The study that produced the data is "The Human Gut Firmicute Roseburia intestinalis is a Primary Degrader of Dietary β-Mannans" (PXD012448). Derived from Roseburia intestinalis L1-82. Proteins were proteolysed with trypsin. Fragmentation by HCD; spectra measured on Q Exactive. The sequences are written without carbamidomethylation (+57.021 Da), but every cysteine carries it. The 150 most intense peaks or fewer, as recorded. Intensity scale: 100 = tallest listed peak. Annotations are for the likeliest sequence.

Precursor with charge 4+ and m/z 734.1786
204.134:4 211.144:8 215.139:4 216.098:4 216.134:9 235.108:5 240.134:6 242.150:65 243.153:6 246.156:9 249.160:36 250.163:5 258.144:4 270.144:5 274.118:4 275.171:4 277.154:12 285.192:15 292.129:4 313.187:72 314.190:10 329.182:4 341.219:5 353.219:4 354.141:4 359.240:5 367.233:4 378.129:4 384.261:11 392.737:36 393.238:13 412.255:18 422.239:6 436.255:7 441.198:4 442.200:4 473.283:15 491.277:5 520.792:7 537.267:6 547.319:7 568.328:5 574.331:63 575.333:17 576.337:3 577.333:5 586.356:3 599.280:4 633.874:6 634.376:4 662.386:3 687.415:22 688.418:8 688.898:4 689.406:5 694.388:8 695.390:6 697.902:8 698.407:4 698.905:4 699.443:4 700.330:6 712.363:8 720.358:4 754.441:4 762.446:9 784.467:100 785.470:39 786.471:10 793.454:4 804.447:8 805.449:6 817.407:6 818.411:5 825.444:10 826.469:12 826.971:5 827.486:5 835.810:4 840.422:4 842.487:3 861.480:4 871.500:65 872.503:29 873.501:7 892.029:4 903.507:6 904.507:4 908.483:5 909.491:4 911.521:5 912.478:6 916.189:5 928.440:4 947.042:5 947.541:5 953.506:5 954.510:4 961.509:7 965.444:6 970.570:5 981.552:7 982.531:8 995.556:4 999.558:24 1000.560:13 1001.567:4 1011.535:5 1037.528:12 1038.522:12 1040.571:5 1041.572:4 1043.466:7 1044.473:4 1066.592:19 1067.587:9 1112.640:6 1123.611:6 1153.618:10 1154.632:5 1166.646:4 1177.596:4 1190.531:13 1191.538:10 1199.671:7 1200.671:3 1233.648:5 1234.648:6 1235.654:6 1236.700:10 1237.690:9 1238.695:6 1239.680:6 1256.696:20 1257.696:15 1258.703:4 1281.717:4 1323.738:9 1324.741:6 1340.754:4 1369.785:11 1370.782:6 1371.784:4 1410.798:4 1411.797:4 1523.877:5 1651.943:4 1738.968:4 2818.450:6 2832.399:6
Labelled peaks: 211.14 internal PI, 215.14 internal IT, 216.10 internal QS, 216.13 internal SK, 240.13 internal LGS-18, 242.15 b3, 243.15 b3 M+1, 246.16 y2, 258.14 internal LGS, 285.19 a4, 313.19 b4, 314.19 b4 M+1, 329.18 internal SLQ, 341.22 internal VAAV, 359.24 y3, 384.26 a5, 392.74 y7^2, 393.24 y7^2 M+1, 412.26 b5, 436.26 y8^2, 473.28 y4, 491.28 y9-18^2, 574.33 y5, 575.33 y5 M+1, 576.34 y5 M+2, 599.28 internal PSREE, 687.42 y6, 688.42 y6 M+1, 712.36 internal PSREEL, 784.47 y7, 785.47 y7 M+1, 786.47 y7 M+2, 871.50 y8, 872.50 y8 M+1, 873.50 y8 M+2, 911.52 b18^2, 981.55 y9-18, 982.53 y9-17, 999.56 y9, 1000.56 y9 M+1, 1001.57 y9 M+2, 1112.64 y10, 1123.61 b11, 1199.67 y11, 1200.67 y11 M+1, 1236.70 b12, 1239.68 y12-17, 1256.70 y12, 1257.70 y12 M+1, 1258.70 y12 M+2, 1323.74 b13, 1324.74 b13 M+1, 1369.79 y13, 1370.78 y13 M+1, 1371.78 y13 M+2
Putative peptide: AVAAVPSREELLSKLLGSLQSPITNLAR (99%)
Modified residues: none | Monoisotopic mass: 2932.6710 Da | Matched intensity: 60% | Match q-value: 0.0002 | Protein: Large ribosomal subunit protein uL10 (rplJ, C7G6S3) | Residues the ladder does not order: A1-A3, P6-L11, K14-L15, A27-R28